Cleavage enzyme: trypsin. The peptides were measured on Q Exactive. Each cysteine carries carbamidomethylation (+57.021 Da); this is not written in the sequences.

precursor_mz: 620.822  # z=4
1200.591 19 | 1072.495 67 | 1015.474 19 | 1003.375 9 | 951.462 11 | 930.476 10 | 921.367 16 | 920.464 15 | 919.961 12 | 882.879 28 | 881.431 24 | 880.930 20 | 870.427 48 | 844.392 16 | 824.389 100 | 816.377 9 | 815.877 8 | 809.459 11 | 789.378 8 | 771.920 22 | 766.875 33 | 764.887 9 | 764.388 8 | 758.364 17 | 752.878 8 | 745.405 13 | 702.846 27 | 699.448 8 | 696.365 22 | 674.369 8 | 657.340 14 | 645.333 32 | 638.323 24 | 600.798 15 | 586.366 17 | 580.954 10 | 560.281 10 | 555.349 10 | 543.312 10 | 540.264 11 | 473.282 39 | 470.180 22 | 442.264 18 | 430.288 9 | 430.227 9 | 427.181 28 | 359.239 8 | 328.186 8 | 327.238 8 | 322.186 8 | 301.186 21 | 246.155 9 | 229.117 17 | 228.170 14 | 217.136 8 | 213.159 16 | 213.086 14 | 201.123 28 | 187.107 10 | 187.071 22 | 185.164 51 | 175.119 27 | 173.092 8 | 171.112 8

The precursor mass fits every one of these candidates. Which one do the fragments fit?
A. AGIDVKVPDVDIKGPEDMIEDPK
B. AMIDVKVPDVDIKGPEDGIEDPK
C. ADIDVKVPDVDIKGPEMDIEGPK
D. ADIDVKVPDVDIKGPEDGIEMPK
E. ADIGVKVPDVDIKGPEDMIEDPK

Result: C, ADIDVKVPDVDIKGPEMDIEGPK. b and y ions matched in the spectrum: 0 for A, 0 for B, 13 for C, 10 for D and 1 for E.

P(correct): 99%
Interpreted peaks: [(1072.50, "y10"), (870.43, "y16²⁺"), (427.18, "int. PDVD"), (187.07, "b2"), (301.19, "y3"), (1015.47, "y9"), (1200.59, "y11"), (442.26, "int. DVKV"), (920.46, "y17²⁺+i"), (600.80, "y11²⁺"), (657.34, "y12²⁺"), (919.96, "y17²⁺"), (540.26, "int. PDVDI"), (543.31, "y5"), (764.89, "y14²⁺+i"), (430.23, "y4"), (789.38, "y7"), (327.24, "int. VKV"), (328.19, "int. IDV"), (764.39, "y14²⁺")]